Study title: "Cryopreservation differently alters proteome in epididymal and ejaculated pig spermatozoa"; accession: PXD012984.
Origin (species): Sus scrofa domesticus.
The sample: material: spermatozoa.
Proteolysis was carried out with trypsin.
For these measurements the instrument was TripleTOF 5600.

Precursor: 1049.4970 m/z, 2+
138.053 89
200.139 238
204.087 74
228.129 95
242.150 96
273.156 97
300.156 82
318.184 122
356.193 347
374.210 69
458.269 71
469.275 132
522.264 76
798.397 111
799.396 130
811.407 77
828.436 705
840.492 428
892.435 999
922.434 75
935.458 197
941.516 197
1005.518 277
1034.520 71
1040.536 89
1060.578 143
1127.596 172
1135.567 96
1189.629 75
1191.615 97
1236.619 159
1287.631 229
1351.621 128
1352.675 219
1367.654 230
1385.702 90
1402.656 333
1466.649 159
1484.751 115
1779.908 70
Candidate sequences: {"NIQLYDC[Carbamidomethyl]WLPSWSLM[Oxidation]R": "99%"}
Modified residues: carbamidomethylation on C7 and oxidation on M15
Monoisotopic mass: 2096.9812 Da
Precursor error: -0.8 ppm
Intensity explained: 57%
Bonds covered: 8 of 15
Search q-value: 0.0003
Order taken from the database: N1-Q3, P10-W12, S13-R16
Fragment annotation:
  200.139 a2+
  356.193 b3+
  458.269 y4-CH4SO+
  469.275 b4+
  522.264 y4+
  828.436 y7-CH4SO+
  892.435 y7+
  941.516 y8-CH4SO+
  1005.518 y8+
  1127.596 y9-CH4SO+
  1191.615 y9+
  1287.631 y10-CH4SO+
  1351.621 y10+
  1402.656 y11-CH4SO+
  1466.649 y11+